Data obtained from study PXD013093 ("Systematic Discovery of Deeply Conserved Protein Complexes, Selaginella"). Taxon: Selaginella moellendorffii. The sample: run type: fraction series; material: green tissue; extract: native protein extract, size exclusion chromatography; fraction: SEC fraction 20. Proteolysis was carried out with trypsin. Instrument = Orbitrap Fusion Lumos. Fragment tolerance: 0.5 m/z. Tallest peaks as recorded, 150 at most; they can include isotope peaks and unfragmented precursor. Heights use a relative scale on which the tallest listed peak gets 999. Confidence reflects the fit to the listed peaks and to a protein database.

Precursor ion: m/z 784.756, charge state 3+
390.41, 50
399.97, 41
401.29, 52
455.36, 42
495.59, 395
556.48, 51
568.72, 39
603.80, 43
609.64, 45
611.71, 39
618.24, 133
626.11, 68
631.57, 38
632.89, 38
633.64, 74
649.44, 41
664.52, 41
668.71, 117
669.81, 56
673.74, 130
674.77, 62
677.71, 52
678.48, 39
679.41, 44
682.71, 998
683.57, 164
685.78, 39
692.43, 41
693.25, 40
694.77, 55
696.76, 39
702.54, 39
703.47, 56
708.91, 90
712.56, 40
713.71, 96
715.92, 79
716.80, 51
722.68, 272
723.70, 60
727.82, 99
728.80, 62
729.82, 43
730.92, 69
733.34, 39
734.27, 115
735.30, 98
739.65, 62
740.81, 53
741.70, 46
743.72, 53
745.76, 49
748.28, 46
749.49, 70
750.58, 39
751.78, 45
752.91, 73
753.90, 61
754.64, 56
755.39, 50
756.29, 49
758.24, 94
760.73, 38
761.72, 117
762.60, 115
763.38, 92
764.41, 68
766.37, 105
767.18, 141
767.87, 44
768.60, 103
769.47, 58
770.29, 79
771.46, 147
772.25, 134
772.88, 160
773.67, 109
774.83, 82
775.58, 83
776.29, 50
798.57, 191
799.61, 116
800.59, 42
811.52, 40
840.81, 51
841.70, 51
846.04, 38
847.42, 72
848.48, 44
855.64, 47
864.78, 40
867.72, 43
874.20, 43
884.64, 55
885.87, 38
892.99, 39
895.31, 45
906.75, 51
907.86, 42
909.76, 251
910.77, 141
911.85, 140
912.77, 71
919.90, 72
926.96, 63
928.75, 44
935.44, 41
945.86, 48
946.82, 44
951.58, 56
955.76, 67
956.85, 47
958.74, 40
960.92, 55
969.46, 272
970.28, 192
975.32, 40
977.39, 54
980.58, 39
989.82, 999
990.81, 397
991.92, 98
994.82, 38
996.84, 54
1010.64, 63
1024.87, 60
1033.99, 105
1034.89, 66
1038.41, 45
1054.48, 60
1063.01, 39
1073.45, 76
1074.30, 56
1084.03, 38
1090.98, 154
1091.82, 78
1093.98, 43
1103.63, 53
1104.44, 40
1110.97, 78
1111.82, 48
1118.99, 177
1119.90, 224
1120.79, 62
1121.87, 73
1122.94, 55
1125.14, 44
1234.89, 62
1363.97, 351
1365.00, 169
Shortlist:
  LPHISDVFPDLEPLPTTFSVK 0.99
Modifications: none | Formula: C111H170N24O32 | Theoretical neutral mass: 2351.2413 Da | Bond coverage: 4 of 20 | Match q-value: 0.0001 | From protein: ATP-dependent 6-phosphofructokinase (PFK, D8RSR2) | Protein positions: 67-87 | Precursor neutral mass: 2351.246 Da | Stretches of unproven order: L1-F8, P9-D10, P13-K21
Peak assignments:
989.82 → y9+
495.59 → y9++
1118.99 → y10+
722.68 → y13++
909.76 → b8+
1121.87 → b10+
1234.89 → b11+
618.24 → b11++
1363.97 → b12+
761.72 → y7-H2O+
713.71 → y13-H2O++
673.74 → b12-H2O++
682.71 → y6+ or b12++
910.77 → b8+ isotope
990.81 → y9+ isotope
1122.94 → b10+ isotope
1365.00 → b12+ isotope